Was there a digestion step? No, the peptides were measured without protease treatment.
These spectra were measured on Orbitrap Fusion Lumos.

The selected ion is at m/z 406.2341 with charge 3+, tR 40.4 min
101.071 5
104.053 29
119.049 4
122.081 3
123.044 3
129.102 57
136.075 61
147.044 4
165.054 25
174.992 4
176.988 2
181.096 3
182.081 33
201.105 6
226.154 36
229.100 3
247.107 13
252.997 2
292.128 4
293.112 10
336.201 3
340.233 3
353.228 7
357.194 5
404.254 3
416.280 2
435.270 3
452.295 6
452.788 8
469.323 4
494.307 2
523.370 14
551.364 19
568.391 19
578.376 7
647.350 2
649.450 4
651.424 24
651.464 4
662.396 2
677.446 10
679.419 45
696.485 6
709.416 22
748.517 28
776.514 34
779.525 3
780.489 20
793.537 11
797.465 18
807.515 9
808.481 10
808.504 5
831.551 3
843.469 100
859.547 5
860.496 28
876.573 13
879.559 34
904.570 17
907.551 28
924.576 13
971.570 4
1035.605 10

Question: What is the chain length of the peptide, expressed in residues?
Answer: 10 residues long.

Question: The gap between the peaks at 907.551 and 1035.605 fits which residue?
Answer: gap=128.054; residue=glutamine (Q); residue mass=128.059

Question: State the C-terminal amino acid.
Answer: Tyrosine (Y)

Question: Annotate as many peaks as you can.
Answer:
182.081 → y1 +Y
860.496 → y7
229.100 → b2 +MP
357.194 → b3 +K
709.416 → b6 +PVR
808.481 → b7 +V
907.551 → b8 +V
1035.605 → b9 +Q
292.128 → y2-18
293.112 → y2-17
647.350 → y5-17
843.469 → y7-17
971.570 → y8-17
201.105 → a2
780.489 → a7
879.559 → a8
353.228 → internal PVR
452.295 → internal PVRV
551.364 → internal PVRVV
578.376 → internal PKPVR
677.446 → internal PKPVRV
679.419 → internal PVRVVQ
101.071 → imm. Q
104.053 → imm. M
136.075 → imm. Y

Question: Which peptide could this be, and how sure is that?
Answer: MPKPVRVVQY [firm]